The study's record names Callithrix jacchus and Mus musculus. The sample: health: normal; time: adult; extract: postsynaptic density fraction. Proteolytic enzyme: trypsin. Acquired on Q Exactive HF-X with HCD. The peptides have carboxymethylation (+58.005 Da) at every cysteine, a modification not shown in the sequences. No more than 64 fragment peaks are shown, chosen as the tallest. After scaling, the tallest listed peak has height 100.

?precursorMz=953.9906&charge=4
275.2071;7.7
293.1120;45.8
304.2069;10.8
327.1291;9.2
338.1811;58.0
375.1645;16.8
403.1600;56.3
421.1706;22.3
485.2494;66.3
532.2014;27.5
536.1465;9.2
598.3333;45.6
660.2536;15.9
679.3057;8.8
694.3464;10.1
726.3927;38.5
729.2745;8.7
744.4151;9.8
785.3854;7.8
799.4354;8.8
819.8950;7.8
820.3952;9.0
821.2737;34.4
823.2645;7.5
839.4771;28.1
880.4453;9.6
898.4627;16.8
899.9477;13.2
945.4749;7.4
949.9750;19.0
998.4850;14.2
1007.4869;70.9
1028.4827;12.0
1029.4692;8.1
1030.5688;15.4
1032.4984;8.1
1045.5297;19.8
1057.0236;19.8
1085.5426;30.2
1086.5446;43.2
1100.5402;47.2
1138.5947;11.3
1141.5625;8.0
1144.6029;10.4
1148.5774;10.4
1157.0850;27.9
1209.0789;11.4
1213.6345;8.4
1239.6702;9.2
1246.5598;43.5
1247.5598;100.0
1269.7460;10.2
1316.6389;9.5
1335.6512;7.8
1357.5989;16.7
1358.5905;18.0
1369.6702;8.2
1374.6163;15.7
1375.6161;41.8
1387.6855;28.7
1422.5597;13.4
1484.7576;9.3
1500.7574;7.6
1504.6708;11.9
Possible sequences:
1) GLAADQTGALFVGDAILSVN(+0.98)GEDLSSATHDEAVQALKK, probability 90%
Modified residues: deamidation on N20
Monoisotopic mass: 3811.9116 Da
Error: +5.7 ppm
Matched intensity: 30%
Backbone bonds with an ion: 16 of 37
Marked peaks: 275.2071: y2, 785.3854: b9, 799.4354: y15²⁺, 880.4453: b10-H2O, 898.4627: b10, 949.9750: y18²⁺, 998.4850: y19-H2O²⁺, 1007.4869: y19²⁺, 1045.5297: b11, 1057.0236: y20²⁺, 1086.5446: y32³⁺, 1100.5402: y21²⁺, 1144.6029: b12, 1148.5774: y22-NH3²⁺, 1157.0850: y22²⁺, 1213.6345: y23²⁺, 1239.6702: y11, 1316.6389: b14, 1369.6702: b15-H2O, 1387.6855: b15, 1484.7576: y14, 1500.7574: b16